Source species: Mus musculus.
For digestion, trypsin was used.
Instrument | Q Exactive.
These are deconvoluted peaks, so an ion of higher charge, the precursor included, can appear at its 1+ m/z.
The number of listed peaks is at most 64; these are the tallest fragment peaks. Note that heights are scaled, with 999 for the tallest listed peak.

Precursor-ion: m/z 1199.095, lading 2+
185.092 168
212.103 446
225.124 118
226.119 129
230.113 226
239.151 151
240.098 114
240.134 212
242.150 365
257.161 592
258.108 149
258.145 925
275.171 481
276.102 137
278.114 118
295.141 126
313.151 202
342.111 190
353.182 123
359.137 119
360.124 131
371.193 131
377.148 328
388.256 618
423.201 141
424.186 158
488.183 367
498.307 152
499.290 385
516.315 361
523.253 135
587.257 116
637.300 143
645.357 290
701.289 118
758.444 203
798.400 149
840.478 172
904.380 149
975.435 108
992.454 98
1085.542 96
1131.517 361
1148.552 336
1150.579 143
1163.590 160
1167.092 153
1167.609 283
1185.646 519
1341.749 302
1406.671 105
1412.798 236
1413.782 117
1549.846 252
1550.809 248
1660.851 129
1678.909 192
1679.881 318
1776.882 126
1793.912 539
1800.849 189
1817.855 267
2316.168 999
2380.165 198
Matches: {"QTM[Oxidation]QVDEHARPQTTLEQLQK": "confident, 99%"}
Mods: oxidation on M3
Chemical formula: C99H165N31O36S
Share of listed intensity explained: 61%
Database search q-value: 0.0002
Protein match: 3-ketoacyl-CoA thiolase, mitochondrial (Acaa2, Q8BWT1)
Residues: 215-234
Taxon: Mus musculus
Precursor neutral mass: 2396.175 Da
Order taken from the database: Q1-T2, Q4-V5, D6-E7, P11-T14, Q19-K20
Fragment assignments: 212.103 = b2-H2O; 226.119 = int. PQ; 230.113 = b2; 240.098 = int. EQ-H2O; 242.150 = int. QL; 257.161 = y2-H2O; 258.108 = int. EQ; 258.145 = y2-NH3; 275.171 = y2; 276.102 = int. M[Oxidation]Q; 313.151 = b3-CH4SO; 353.182 = int. LEQ-H2O; 359.137 = b3-H2O; 360.124 = b3-NH3; 371.193 = int. LEQ; 377.148 = b3; 388.256 = y3; 488.183 = b4-NH3; 498.307 = y4-H2O; 499.290 = y4-NH3; 516.315 = y4; 587.257 = b5-NH3; 645.357 = y5; 701.289 = b6-H2O; 758.444 = y6; 1148.552 = b10-CH4SO; 1167.092 = parent-CH4SO^2; 1185.646 = y10; 1341.749 = y11; 1412.798 = y12; 1549.846 = y13; 1776.882 = y15-NH3; 1793.912 = y15